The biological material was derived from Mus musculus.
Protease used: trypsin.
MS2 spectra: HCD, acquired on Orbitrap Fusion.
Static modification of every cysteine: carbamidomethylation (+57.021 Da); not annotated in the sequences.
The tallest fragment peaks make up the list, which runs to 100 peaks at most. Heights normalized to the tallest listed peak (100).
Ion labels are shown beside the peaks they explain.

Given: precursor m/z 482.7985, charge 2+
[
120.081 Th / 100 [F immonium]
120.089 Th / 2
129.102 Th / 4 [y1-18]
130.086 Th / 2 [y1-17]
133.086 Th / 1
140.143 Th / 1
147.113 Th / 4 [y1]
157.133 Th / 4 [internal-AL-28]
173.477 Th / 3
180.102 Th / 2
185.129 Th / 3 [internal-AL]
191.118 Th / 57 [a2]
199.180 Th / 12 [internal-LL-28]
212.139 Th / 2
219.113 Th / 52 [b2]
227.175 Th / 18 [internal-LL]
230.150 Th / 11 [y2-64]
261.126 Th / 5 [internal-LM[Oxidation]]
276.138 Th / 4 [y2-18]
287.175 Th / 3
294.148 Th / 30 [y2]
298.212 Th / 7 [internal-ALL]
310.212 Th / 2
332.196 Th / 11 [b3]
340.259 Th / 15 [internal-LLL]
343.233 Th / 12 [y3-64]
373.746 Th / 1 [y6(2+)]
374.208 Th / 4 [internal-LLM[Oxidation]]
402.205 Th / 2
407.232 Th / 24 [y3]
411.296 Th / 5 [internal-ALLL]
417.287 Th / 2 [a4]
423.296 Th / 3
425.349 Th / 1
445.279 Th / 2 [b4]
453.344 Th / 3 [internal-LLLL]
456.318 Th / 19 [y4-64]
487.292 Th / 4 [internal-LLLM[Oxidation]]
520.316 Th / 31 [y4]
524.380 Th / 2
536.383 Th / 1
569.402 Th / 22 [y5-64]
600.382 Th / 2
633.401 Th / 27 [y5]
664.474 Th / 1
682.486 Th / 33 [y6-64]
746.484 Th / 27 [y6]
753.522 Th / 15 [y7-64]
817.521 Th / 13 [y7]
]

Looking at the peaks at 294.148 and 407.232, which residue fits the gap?
The spacing comes out at 113.084. That corresponds to leucine or isoleucine (L/I), residue mass 113.084.

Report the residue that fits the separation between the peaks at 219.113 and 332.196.
The residue mass of leucine or isoleucine (L/I) is 113.084, which matches the gap of 113.083.

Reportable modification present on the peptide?
Yes, this peptide carries oxidation on M7.

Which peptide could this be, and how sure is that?
FALLLLM[Oxidation]K
ID confidence: 0.99

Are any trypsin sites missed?
There are none.